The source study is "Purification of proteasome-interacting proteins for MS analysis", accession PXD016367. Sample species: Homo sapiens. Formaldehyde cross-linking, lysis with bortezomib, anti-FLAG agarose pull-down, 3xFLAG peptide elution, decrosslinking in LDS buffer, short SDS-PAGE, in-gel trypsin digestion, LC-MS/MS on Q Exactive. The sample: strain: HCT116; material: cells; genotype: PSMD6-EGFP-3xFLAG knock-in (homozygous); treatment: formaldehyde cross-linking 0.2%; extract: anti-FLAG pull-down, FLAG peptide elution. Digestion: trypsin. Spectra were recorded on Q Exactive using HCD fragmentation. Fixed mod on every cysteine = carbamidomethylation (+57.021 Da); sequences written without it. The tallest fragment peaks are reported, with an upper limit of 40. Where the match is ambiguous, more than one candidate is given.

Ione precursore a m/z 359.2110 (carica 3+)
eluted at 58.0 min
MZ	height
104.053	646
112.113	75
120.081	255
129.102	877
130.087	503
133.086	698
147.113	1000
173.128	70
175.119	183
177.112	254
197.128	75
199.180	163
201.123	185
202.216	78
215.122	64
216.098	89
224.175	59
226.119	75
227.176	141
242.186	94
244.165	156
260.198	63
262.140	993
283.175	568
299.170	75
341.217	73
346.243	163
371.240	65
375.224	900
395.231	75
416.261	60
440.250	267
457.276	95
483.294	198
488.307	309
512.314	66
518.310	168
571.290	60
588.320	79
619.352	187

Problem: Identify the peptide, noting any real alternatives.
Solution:
1) KLSQMILDK, 99%

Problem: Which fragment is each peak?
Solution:
  104.053 imm(M)
  129.102 y1-H2O
  130.087 y1-NH3
  147.113 y1
  173.128 int. LS-CO
  199.180 int. IL-CO
  201.123 int. LS
  216.098 int. SQ
  224.175 b2-H2O
  227.176 int. IL
  242.186 b2
  262.140 y2
  375.224 y3
  440.250 b4-NH3
  457.276 b4
  488.307 y4
  571.290 b5-NH3
  588.320 b5
  619.352 y5

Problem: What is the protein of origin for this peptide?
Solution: 26S proteasome non-ATPase regulatory subunit 11 (PSMD11, O00231), residues 364 to 372.

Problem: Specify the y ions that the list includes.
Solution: y1, y2, y3, y4 and y5.

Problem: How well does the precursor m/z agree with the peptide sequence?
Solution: A theoretical m/z of 359.2108 puts the error at +0.4 ppm.